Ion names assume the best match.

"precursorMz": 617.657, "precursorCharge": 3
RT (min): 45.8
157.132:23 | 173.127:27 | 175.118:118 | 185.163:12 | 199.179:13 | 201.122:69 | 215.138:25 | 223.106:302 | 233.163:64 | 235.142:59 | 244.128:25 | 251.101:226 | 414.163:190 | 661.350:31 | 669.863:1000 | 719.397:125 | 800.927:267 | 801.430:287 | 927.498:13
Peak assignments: y1 = 175.118, y8 = 927.498, y12^2 = 669.863, y13^2 = 719.397, y14^2 = 800.927, b2 = 251.101, b3 = 414.163, y12-NH3^2 = 661.350, a2 = 223.106, y14^2+i = 801.430
Proposed sequence: SYYVPASRPIATSPWR, probability 0.90
PTMs: none | Share of listed intensity explained: 89% | Bond coverage: 5 of 15 | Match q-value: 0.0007 | Observed mass: 1849.949 Da

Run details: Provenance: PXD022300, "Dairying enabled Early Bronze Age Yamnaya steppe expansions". Digestion of the proteins employed trypsin. Tandem mass spectra were obtained on Q Exactive HF.